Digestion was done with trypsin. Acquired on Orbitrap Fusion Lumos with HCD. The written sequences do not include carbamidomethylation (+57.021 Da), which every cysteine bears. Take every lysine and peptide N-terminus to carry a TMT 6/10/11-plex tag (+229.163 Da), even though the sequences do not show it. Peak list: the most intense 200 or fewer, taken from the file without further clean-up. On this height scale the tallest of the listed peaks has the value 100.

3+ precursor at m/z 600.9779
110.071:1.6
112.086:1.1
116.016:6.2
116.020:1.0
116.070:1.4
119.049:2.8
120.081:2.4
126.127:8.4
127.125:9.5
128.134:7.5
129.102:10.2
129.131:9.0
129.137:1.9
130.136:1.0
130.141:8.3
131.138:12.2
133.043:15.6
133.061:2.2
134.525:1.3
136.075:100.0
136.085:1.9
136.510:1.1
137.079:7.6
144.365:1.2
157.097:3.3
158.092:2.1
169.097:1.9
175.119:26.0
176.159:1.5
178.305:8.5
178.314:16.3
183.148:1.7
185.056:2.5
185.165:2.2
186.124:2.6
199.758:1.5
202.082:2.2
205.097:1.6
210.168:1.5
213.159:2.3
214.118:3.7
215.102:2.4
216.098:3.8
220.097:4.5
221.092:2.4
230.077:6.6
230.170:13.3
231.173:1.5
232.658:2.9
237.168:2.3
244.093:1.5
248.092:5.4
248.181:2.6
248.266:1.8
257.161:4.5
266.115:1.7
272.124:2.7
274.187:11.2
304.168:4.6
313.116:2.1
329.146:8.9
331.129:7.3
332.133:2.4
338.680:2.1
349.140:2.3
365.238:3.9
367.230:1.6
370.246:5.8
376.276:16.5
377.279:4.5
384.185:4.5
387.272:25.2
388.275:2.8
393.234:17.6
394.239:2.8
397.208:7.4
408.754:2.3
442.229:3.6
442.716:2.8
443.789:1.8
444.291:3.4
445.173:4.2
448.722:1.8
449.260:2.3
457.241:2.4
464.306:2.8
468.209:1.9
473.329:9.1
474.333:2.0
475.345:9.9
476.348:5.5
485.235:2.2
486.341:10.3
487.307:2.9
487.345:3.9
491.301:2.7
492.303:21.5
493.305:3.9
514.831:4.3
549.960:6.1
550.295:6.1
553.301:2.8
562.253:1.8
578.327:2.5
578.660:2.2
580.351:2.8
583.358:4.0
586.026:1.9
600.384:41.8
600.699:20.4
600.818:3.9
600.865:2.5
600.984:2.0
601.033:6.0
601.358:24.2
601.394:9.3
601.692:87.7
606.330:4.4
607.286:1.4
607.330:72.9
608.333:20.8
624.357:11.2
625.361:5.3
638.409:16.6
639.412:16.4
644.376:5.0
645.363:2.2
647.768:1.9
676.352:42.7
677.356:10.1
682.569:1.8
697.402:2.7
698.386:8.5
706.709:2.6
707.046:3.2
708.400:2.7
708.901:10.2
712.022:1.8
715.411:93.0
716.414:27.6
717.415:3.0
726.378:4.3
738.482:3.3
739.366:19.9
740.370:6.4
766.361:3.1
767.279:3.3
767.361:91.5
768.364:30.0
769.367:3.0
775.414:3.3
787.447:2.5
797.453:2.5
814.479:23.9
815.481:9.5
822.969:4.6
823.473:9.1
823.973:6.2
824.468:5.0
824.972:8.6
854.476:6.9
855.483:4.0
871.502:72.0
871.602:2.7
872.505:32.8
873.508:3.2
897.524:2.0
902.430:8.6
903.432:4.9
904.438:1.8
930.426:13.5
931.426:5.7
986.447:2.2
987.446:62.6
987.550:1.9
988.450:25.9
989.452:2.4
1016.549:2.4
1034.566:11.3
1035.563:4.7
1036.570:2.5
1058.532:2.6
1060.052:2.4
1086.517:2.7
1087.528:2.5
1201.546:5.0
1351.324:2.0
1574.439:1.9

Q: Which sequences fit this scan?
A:
  YVDCYGVDNVLVR, probability 99%

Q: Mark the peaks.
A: 175.12 is y1, 274.19 is y2, 387.27 is y3, 486.34 is y4, 715.41 is y6, 814.48 is y7, 871.50 is y8, 1034.57 is y9, 393.23 is b1, 492.30 is b2, 607.33 is b3, 767.36 is b4, 930.43 is b5, 987.45 is b6, 1086.52 is b7, 1201.55 is b8, 158.09 is y1-NH3, 257.16 is y2-NH3, 370.25 is y3-NH3, 583.36 is y5-NH3, 697.40 is y6-H2O, 698.39 is y6-NH3, 797.45 is y7-NH3, 854.48 is y8-NH3, 1016.55 is y9-H2O, 365.24 is a1, 464.31 is a2, 739.37 is a4, 902.43 is a5, 129.10 is internal GV-CO, 157.10 is internal GV, 185.17 is internal VL-CO, 186.12 is internal NV-CO, 202.08 is internal DN-CO, 213.16 is internal VL, 214.12 is internal NV, 215.10 is internal VD, 221.09 is internal YG, 230.08 is internal DN, 272.12 is internal GVD, 329.15 is internal VDN, 442.23 is internal DNVL, 112.09 is imm(R-NH3), 133.04 is imm(C(cam)), 136.08 is imm(Y), 230.17 is cleaved tag, 126.13 is reporter ion, 127.13 is reporter ion, 128.13 is reporter ion, 129.13 is reporter ion, 129.14 is reporter ion, 130.14 is reporter ion, 130.14 is reporter ion, 131.14 is reporter ion, 137.08 is imm(Y) isotope, 231.17 is cleaved tag isotope, 388.28 is y3 isotope, 394.24 is b1 isotope, 487.35 is y4 isotope, 493.31 is b2 isotope, 608.33 is b3 isotope, 716.41 is y6 isotope, 717.42 is y6 2nd isotope, 740.37 is a4 isotope, 768.36 is b4 isotope, 769.37 is b4 2nd isotope, 815.48 is y7 isotope, 855.48 is y8-NH3 isotope, 872.51 is y8 isotope, 873.51 is y8 2nd isotope, 903.43 is a5 isotope, 904.44 is a5 2nd isotope, 931.43 is b5 isotope, 988.45 is b6 isotope, 989.45 is b6 2nd isotope, 1035.56 is y9 isotope, 1036.57 is y9 2nd isotope, 1087.53 is b7 isotope

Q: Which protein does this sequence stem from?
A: UDP-N-acetylglucosamine diphosphorylase 1 (GLCNAC1PUT1, Q940S3), residues 276 to 288; the same sequence is also encoded elsewhere (other genes: 4).